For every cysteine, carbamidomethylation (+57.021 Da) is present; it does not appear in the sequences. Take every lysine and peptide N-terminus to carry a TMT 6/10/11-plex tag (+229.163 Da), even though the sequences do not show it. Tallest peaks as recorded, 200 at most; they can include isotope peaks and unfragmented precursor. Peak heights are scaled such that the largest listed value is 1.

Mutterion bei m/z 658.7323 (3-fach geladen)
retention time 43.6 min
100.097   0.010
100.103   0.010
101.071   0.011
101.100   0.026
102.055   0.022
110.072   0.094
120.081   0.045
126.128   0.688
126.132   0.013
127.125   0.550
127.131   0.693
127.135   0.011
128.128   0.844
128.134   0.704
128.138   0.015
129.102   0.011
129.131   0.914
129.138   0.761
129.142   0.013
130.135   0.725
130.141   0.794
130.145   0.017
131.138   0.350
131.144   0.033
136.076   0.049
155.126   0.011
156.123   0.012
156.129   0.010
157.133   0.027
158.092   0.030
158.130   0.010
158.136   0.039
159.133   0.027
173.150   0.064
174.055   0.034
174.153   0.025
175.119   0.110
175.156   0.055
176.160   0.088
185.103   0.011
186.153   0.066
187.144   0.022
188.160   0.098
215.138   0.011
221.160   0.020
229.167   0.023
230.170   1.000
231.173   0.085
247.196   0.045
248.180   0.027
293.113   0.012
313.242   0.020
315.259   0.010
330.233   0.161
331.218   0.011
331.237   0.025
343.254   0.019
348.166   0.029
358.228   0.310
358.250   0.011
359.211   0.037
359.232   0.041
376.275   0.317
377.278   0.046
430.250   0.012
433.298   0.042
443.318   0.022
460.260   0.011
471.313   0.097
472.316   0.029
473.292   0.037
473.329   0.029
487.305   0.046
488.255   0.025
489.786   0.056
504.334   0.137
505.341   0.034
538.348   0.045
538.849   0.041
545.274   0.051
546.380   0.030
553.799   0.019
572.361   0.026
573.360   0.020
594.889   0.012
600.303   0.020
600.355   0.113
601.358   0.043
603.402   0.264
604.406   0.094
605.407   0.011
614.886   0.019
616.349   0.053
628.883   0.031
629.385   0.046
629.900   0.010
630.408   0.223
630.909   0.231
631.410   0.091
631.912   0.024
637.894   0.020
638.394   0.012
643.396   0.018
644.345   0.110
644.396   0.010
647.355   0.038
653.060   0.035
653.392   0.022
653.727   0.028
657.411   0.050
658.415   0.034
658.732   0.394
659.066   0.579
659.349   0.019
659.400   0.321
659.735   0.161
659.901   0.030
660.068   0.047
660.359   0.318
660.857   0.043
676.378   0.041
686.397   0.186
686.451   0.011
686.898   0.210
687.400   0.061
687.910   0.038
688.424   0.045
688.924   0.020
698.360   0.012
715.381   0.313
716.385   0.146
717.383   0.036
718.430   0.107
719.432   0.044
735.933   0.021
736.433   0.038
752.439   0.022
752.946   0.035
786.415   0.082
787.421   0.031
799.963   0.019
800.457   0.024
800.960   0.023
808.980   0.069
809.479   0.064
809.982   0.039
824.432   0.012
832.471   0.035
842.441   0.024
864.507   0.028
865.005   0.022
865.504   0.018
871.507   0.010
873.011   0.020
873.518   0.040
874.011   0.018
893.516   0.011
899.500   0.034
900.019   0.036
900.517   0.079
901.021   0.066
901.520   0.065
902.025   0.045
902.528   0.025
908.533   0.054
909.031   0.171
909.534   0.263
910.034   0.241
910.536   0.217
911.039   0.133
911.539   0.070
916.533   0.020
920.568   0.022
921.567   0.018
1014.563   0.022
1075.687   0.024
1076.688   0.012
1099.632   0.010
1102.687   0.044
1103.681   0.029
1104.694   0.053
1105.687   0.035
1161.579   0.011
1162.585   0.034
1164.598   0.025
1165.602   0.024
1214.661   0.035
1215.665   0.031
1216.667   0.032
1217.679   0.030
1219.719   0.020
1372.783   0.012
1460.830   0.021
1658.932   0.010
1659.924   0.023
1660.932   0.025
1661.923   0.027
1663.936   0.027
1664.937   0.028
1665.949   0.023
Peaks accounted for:
  101.071 imm. Q
  102.055 imm. E
  126.128 reporter ion
  126.132 reporter ion
  127.125 reporter ion
  127.131 reporter ion
  127.135 reporter ion
  128.128 reporter ion
  128.134 reporter ion
  128.138 reporter ion
  129.131 reporter ion
  129.138 reporter ion
  129.142 reporter ion
  130.135 reporter ion
  130.141 reporter ion
  130.145 reporter ion
  131.138 reporter ion
  131.144 reporter ion
  230.170 tag ion
  231.173 tag ion 13C
  330.233 a1+
  331.237 a1+ 13C
  358.228 b1+
  359.232 b1+ 13C
  376.275 y1+
  377.278 y1+ 13C
  443.318 a2+
  471.313 b2+
  472.316 b2+ 13C
  487.305 y2-NH3+
  504.334 y2+
  505.341 y2+ 13C
  538.348 y5++
  538.849 y5++ 13C
  572.361 a3+
  573.360 a3+ 13C
  594.889 y6++
  600.355 b3+
  601.358 b3+ 13C
  603.402 y3+
  604.406 y3+ 13C
  605.407 y3+ 13C2
  628.883 b7++
  629.385 b7++ 13C
  630.408 y7++
  630.909 y7++ 13C
  631.410 y7++ 13C2
  631.912 y7++ 13C3
  653.060 p-NH3+++
  653.392 p-NH3+++ 13C
  653.727 p-NH3+++ 13C2
  657.411 int. DALK
  658.415 int. DALK 13C
  658.732 p+++
  659.066 p+++ 13C
  659.400 p+++ 13C2
  659.735 p+++ 13C3
  686.397 b8++
  686.898 b8++ 13C
  687.400 b8++ 13C2
  698.360 b4-NH3+
  715.381 b4+
  716.385 b4+ 13C
  717.383 b4+ 13C2
  718.430 y4+
  719.432 y4+ 13C
  735.933 b9++
  736.433 b9++ 13C
  752.439 y9++
  752.946 y9++ 13C
  786.415 b5+
  787.421 b5+ 13C
  799.963 b10++
  800.457 b10++ 13C
  800.960 b10++ 13C2
  808.980 y10++
  809.479 y10++ 13C
  809.982 y10++ 13C2
  871.507 a6+
  899.500 b6+
  1075.687 y5+
  1076.688 y5+ 13C
Possible sequences:
#1 QLEDALKDVQK (prob. 99%)
Mods: only the fixed ones
Chemical formula: C79[13C]12H155N18[15N]3O26
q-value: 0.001

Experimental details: The sample was taken from Mus musculus. The proteins were cleaved with trypsin. Peptides were fragmented with HCD and the spectra were recorded on Q Exactive.